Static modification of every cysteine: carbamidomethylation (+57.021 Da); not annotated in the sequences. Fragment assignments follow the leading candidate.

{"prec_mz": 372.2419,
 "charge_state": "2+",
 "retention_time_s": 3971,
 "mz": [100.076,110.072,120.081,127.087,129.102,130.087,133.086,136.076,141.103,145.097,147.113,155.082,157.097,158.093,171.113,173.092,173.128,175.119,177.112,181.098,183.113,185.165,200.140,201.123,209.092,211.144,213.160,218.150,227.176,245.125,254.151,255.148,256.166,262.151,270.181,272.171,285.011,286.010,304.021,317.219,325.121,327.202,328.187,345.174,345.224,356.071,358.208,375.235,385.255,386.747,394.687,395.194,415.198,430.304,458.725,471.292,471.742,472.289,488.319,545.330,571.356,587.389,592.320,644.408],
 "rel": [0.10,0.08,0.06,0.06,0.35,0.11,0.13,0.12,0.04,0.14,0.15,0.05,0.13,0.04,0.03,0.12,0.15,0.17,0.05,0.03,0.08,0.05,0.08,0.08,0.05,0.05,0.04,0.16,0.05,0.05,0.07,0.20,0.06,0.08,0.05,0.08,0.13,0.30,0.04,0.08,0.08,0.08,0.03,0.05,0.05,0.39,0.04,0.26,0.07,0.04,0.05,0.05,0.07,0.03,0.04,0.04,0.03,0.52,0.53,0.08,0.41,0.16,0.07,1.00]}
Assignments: 175.12 -> y(1) +R, 262.15 -> y(2) +S, 375.24 -> y(3) +L, 488.32 -> y(4) +L, 587.39 -> y(5) +V, 644.41 -> y(6) +G, 157.10 -> b(2) +VG, 256.17 -> b(3) +V, 158.09 -> y(1)-NH3, 245.13 -> y(2)-NH3, 358.21 -> y(3)-NH3, 471.29 -> y(4)-NH3, 129.10 -> a(2), 270.18 -> int(GVL)
Best hit: VGVLLSR
Probability: 0.99
Could also be: none in contention
Modifications: none; Formula: C33H62N10O9; Monoisotopic mass: 742.4701 Da; Matched intensity: 37%; Backbone bonds with an ion: 6 of 6; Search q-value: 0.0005

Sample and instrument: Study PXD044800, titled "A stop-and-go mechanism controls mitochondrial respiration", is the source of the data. The sample was taken from Saccharomyces cerevisiae. The sample: material: mitochondria. Digestion was done with trypsin. The measurements were made on Orbitrap Exploris 480.